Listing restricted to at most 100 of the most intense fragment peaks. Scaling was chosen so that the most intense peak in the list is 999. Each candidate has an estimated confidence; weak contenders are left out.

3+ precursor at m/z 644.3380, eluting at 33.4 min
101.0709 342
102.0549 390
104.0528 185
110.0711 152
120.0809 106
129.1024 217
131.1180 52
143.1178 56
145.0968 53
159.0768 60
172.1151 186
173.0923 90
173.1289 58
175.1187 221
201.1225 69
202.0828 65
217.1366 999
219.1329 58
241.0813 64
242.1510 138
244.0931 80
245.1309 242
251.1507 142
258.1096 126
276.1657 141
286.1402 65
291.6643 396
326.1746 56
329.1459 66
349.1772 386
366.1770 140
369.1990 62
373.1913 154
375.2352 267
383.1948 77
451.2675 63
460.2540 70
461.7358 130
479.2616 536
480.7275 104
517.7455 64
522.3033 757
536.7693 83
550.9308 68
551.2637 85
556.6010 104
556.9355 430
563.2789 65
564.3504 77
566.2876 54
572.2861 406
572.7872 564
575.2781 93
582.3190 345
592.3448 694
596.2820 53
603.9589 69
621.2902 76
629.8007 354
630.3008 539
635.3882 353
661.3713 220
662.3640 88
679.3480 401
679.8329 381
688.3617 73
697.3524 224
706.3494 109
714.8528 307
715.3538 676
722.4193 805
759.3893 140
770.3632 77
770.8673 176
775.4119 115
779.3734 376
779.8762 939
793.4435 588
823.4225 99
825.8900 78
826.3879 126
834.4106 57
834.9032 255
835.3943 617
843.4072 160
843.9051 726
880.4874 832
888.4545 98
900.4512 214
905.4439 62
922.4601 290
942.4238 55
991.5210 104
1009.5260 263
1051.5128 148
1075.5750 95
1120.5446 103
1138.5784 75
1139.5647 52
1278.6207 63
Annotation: 102.0549 = immonium E; 110.0711 = immonium H; 120.0809 = immonium F; 175.1187 = y1; 251.1507 = b2; 276.1657 = y2; 366.1770 = b3; 375.2352 = y3; 451.2675 = a4; 461.7358 = b8++; 479.2616 = b4; 517.7455 = b9-NH3++; 522.3033 = y4; 564.3504 = a5; 592.3448 = b5; 596.2820 = b11-H2O++; 635.3882 = y5; 661.3713 = b6-H2O; 722.4193 = y6; 770.3632 = b14-NH3++; 775.4119 = b7-H2O; 880.4874 = y8; 888.4545 = y16-H2O++; 905.4439 = b8-NH3; 922.4601 = b8; 991.5210 = y9-H2O; 1009.5260 = y9; 1051.5128 = b9; 1138.5784 = y10
Possible identities:
  HLDLISNEESASLFVTR (fairly high, 90%)
Mods: none
Formula: C84H135N23O29
Explained intensity: 33%
Backbone bonds with an ion: 13 of 16
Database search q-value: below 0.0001
From protein: Lysine--tRNA ligase (lysS, B2UQ97)
Location: 160-176

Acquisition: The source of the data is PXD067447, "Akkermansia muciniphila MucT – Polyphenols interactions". Sample species: Akkermansia muciniphila ATCC BAA-835. Experimental condition: strain: MucT (ATCC BAA-835); material: cells; medium: basal medium; treatment: vehicle control; time: 12 h. Proteins were digested with trypsin. Acquisition: HCD on Orbitrap Exploris 480.